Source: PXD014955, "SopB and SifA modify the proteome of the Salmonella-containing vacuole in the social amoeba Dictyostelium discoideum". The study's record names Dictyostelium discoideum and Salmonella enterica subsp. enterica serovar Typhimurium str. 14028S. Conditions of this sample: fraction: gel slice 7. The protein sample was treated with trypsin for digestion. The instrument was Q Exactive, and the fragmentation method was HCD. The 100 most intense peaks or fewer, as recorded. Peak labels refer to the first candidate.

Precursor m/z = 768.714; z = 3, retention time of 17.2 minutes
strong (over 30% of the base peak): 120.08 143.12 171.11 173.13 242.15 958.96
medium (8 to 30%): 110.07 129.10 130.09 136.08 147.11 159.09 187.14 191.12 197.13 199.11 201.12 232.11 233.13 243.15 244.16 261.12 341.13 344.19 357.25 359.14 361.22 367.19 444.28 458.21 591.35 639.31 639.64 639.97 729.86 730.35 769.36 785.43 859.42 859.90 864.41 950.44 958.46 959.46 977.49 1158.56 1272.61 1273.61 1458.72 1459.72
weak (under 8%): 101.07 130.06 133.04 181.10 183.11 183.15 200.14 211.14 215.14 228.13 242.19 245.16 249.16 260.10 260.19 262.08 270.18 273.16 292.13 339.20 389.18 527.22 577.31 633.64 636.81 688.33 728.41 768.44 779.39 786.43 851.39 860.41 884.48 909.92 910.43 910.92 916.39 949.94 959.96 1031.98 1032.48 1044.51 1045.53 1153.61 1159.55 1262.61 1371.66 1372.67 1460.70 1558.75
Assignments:
- 147.11: y1 +K
- 260.19: y2 +L
- 357.25: y3 +P
- 444.28: y4 +S
- 591.35: y5 +F
- 728.41: y6 +H
- 785.43: y7 +G
- 884.48: y8 +V
- 1044.51: y9 +C[Carbamidomethyl]
- 1158.56: y10 +N
- 1272.61: y11 +N
- 636.81: y11²⁺
- 1371.66: y12 +V
- 1458.72: y13 +S
- 729.86: y13²⁺
- 779.39: y14²⁺ +V
- 859.42: y15²⁺ +C[Carbamidomethyl]
- 909.92: y16²⁺ +T
- 958.46: y17²⁺ +P
- 1031.98: y18²⁺ +F
- 688.33: y18³⁺
- 171.11: b2 +GI
- 242.15: b3 +A
- 129.10: y1-H2O
- 130.09: y1-NH3
- 242.19: y2-H2O
- 949.94: y17-NH3²⁺
- 143.12: a2
- 181.10: internal PT-H2O
- 183.15: internal PL-CO
- 199.11: internal PT
- 211.14: internal PL
- 232.11: internal C[Carbamidomethyl]V-CO
- 260.10: internal C[Carbamidomethyl]V
- 262.08: internal TC[Carbamidomethyl]
- 341.13: internal PTC[Carbamidomethyl]-H2O
- 359.14: internal PTC[Carbamidomethyl]
- 458.21: internal PTC[Carbamidomethyl]V
- 110.07: imm. H
- 120.08: imm. F
- 133.04: imm. C(cam)
- 243.15: b3 iso1
- 730.35: y13²⁺ iso1
- 786.43: y7 iso1
- 950.44: y17-NH3²⁺ iso1
- 958.96: y17²⁺ iso1
- 959.46: y17²⁺ iso2
- 959.96: y17²⁺ iso3
- 1032.48: y18²⁺ iso1
- 1159.55: y10 iso1
- 1273.61: y11 iso1
- 1372.67: y12 iso1
- 1459.72: y13 iso1
Likeliest peptide: GIAFPTC[Carbamidomethyl]VSVNNC[Carbamidomethyl]VGHFSPLK, 0.99
Modified residues: carbamidomethylation on C7 and carbamidomethylation on C13
Formula: C102H158N28O29S2
Bonds covered: 19 of 20
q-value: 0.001
Measured neutral mass: 2303.120 Da